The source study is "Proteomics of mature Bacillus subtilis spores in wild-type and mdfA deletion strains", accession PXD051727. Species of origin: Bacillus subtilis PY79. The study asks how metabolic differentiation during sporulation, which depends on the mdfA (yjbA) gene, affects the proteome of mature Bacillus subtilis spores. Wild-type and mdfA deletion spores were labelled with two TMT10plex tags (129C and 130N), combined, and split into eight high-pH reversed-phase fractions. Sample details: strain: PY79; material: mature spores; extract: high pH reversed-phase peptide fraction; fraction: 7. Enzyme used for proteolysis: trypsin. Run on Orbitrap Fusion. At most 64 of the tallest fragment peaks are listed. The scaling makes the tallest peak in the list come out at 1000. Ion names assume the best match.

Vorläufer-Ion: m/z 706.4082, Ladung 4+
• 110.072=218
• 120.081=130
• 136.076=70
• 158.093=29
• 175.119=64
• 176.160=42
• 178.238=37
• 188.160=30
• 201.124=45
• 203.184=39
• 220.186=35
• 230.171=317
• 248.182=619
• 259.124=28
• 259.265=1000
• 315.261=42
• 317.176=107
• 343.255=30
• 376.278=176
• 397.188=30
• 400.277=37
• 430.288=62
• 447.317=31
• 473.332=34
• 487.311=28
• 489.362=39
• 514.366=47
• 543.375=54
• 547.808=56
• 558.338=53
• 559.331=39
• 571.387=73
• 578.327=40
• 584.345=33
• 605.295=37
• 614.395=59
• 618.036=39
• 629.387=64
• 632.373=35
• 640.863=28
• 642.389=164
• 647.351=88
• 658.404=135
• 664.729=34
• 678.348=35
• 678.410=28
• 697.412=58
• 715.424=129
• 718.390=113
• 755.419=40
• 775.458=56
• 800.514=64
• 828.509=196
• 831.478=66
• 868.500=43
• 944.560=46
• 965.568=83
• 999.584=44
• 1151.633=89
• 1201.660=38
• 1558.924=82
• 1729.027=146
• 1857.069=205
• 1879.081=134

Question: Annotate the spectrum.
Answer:
Imm-H: 110.072
y1-17: 158.093
y1: 175.119
tag ion: 230.171
b2: 430.288
b3: 543.375
b8(2+): 547.808
b12(3+): 584.345
y7: 647.351
b4: 658.404
b14(3+): 664.729
b5-18: 697.412
b5: 715.424
y8: 718.390
a6: 800.514
b6: 828.509
y9: 831.478
y10: 944.560
b7: 965.568
b9: 1151.633
y12: 1201.660
y13: 1558.924
y15: 1729.027
b13: 1879.081

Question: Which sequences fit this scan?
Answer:
1) [+229.1629]-SIIN[+0.9840]GLHEGLK[+229.1629]EQLLAGLSGSAR - 0.99

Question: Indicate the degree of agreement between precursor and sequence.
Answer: Calculation gives m/z 706.4090, hence an error of -1.1 ppm.

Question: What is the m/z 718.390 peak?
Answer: m/z 718.390 is due to y8, that is, the last 8 residues (AGLSGSAR), charge 1+.

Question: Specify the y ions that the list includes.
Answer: y1, y7, y8, y9, y10, y12, y13 and y15.